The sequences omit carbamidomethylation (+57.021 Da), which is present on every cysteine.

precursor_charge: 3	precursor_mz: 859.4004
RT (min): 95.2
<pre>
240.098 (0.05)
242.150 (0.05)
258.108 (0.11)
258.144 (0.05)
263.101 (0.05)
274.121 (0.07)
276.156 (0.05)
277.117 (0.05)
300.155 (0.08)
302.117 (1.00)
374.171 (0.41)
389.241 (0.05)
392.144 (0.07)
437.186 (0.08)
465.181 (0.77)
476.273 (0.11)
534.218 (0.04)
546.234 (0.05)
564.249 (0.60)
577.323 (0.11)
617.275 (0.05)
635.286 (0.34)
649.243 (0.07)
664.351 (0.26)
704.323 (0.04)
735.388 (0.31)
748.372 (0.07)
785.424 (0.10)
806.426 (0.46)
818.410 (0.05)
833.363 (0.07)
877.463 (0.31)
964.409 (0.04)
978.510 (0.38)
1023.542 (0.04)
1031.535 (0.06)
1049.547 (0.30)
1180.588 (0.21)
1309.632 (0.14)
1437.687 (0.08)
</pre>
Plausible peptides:
  [+27.9949]-LCYVALDFEQEMATAAASTSLEK	highly likely, 90%
Formula: C111H174N26O40S2; Precursor mass error: -1.1 ppm; Share of listed intensity explained: 88%; Protein: Actin (PSYICH_LOCUS1990, A0A9P0G364); Protein positions: 217-239; Observed mass: 2575.179 Da; Residues the ladder does not order: L1-C2, D7-E9, E22-K23
Peak assignments:
ion	m/z
internal EQ-H2O	240.098
internal EQ	258.108
y2-H2O+	258.144
internal DF	263.101
a2+	274.121
y2+	276.156
internal FE	277.117
internal ALD	300.155
b2+	302.117
y3+	389.241
internal DFE	392.144
a3+	437.186
b3+	465.181
y4+	476.273
internal FEQE	534.218
b4-H2O+	546.234
b4+	564.249
y5+	577.323
b5-H2O+	617.275
b5+	635.286
y6+	664.351
y7+	735.388
b6+	748.372
y8+	806.426
y9+	877.463
y10+	978.510
y11-H2O+	1031.535
y11+	1049.547
y12+	1180.588
y13+	1309.632
y14+	1437.687

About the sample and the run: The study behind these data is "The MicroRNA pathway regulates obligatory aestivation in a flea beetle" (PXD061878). Species of origin: Psylliodes chrysocephalus. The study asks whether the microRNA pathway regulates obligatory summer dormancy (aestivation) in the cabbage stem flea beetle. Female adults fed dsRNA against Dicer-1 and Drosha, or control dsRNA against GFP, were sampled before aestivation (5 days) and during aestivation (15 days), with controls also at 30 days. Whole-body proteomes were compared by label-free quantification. Sample details: material: whole body, adult females (pool of 4). The peptides result from digestion with trypsin. Instrument: Q Exactive (fragmentation by HCD).